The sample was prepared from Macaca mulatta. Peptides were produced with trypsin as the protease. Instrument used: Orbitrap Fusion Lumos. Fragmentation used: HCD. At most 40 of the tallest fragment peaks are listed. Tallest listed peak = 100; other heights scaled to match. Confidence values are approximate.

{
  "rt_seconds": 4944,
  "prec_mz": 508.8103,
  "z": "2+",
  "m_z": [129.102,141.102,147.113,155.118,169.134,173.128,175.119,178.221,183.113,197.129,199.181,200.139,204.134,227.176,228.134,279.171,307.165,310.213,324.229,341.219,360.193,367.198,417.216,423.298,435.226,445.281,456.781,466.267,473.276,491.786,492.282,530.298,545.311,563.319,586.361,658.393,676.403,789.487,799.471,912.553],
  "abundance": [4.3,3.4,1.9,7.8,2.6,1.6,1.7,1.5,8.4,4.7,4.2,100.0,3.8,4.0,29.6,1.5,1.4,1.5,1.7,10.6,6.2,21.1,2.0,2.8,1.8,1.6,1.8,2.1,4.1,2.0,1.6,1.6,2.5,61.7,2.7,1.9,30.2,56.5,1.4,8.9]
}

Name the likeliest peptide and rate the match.
NIILPVYGK, 0.99

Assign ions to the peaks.
129.102 is y_1-H2O | 147.113 is y_1 | 169.134 is int(PV-CO) | 197.129 is int(PV) | 199.181 is int(II-CO) | 200.139 is a_2 | 204.134 is y_2 | 227.176 is int(II) | 228.134 is b_2 | 310.213 is int(LPV) | 324.229 is int(ILP) | 341.219 is b_3 | 360.193 is int(PVY) | 367.198 is y_3 | 417.216 is int(PVYG) | 423.298 is int(ILPV) | 466.267 is y_4 | 473.276 is int(LPVY) | 563.319 is y_5 | 676.403 is y_6 | 789.487 is y_7

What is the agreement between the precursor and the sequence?
Taking 508.8106 as the calculated m/z, the error equals -0.6 ppm.

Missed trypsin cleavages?
None.

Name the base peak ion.
m/z 200.139 = a_2; the first 2 residues (NI), charge 1+, minus CO.